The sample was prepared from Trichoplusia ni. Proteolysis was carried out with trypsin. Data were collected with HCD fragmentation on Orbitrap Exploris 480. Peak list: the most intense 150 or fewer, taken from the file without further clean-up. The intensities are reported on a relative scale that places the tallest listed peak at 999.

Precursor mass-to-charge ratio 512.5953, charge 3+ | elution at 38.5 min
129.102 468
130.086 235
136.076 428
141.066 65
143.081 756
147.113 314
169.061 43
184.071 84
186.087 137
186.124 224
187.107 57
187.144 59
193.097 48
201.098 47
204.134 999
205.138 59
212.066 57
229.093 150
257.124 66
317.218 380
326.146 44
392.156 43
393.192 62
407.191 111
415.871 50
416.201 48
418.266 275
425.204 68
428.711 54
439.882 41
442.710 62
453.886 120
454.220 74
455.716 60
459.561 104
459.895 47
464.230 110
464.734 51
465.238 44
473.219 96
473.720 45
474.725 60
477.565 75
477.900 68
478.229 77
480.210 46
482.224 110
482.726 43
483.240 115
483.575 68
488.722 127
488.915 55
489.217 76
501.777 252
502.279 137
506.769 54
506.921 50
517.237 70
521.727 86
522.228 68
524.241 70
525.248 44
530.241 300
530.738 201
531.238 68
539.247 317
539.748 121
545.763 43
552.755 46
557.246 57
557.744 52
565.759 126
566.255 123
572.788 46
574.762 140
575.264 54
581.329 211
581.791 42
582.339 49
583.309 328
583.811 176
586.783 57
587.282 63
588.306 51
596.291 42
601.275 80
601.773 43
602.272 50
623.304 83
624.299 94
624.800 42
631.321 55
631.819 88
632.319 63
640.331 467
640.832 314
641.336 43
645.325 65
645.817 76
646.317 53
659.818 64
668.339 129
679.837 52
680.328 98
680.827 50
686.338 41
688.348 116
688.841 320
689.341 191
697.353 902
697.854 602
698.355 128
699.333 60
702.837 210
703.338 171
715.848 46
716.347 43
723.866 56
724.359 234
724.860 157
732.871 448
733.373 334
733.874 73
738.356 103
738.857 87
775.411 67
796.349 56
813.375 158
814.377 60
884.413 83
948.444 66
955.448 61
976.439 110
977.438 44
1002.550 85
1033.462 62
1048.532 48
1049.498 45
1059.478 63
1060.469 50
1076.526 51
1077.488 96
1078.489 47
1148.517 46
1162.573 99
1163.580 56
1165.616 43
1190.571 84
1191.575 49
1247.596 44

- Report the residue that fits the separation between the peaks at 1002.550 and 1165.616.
  A gap of 163.066 fits tyrosine (Y), residue mass 163.063.

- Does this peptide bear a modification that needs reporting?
  None.

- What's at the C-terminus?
  The residue is lysine (K).

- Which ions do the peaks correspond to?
  147.11: y(1) +K, 204.13: y(2) +G, 317.22: y(3) +I, 418.27: y(4) +T, 581.33: y(5) +Y, 775.41: y(7) +GH, 1002.55: y(9) +AR, 501.78: y(9)(2+), 1165.62: y(10) +Y, 583.31: y(10)(2+), 640.33: y(11)(2+) +N, 697.35: y(12)(2+) +N, 465.24: y(12)(3+), 732.87: y(13)(2+) +A, 488.92: y(13)(3+), 143.08: b(2) +AA, 257.12: b(3) +N, 955.45: b(9), 478.23: b(9)(2+), 129.10: y(1)-H2O, 130.09: y(1)-NH3, 186.12: y(2)-H2O, 187.11: y(2)-NH3, 631.32: y(11)-H2O(2+), 631.82: y(11)-NH3(2+), 688.35: y(12)-H2O(2+), 688.84: y(12)-NH3(2+), 723.87: y(13)-H2O(2+), 724.36: y(13)-NH3(2+), 601.28: b(11)-H2O(2+), 686.34: b(13)-H2O(2+), 506.92: p-NH3(3+), 186.09: int AN, 201.10: int NN-CO, 229.09: int NN, 392.16: int NNY, 136.08: imm. Y, 205.14: y(2) 13C, 502.28: y(9)(2+) 13C, 583.81: y(10)(2+) 13C, 601.77: b(11)-H2O(2+) 13C, 602.27: b(11)-H2O(2+) 13C2, 632.32: y(11)-NH3(2+) 13C, 640.83: y(11)(2+) 13C, 641.34: y(11)(2+) 13C2, 689.34: y(12)-NH3(2+) 13C, 697.85: y(12)(2+) 13C, 698.36: y(12)(2+) 13C2, 724.86: y(13)-NH3(2+) 13C, 733.37: y(13)(2+) 13C, 733.87: y(13)(2+) 13C2

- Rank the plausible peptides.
  AANNYARGHYTIGK
Certainty: 99%